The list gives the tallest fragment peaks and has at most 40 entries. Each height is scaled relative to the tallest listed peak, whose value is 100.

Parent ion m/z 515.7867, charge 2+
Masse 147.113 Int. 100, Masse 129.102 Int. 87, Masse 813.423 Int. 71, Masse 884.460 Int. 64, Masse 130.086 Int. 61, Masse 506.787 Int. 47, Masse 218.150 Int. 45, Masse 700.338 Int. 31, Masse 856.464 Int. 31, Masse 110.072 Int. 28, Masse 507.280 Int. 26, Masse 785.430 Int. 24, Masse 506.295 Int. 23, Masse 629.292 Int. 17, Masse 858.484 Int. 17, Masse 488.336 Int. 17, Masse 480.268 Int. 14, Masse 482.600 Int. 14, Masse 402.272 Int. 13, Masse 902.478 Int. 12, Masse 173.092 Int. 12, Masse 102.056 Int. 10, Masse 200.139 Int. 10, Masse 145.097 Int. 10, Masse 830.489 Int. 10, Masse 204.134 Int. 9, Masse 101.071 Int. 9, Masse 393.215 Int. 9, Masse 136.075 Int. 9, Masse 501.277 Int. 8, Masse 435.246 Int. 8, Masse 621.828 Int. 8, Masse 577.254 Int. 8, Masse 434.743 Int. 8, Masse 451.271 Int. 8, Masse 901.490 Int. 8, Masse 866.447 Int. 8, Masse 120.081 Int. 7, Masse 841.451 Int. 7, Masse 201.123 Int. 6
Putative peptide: ATNARDALAK (confidence 99%)
Mods: none
Elemental formula: C42H75N15O15
Monoisotopic mass: 1029.5567 Da
Backbone bonds with an ion: 6 of 9
From protein: Unconventional myosin-Va (Myo5a, Q99104)
Residues the ladder does not order: N3-D6
Ions assigned: 129.102 is y1-H2O; 130.086 is y1-NH3; 145.097 is a2; 147.113 is y1; 173.092 is b2; 200.139 is y2-H2O; 201.123 is y2-NH3; 218.150 is y2; 402.272 is y4; 480.268 is y9²⁺; 700.338 is b7; 785.430 is a8; 813.423 is b8; 841.451 is y8-NH3; 856.464 is a9; 858.484 is y8; 866.447 is b9-H2O; 884.460 is b9

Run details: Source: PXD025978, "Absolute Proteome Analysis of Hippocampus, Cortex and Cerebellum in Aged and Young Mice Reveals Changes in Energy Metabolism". Organism: Mus musculus. Sample conditions: strain: C57BL/10J; extract: SDS lysate, MED FASP LysC and trypsin digest. The digest was prepared with trypsin. The instrument was Q Exactive HF, and the fragmentation method was HCD.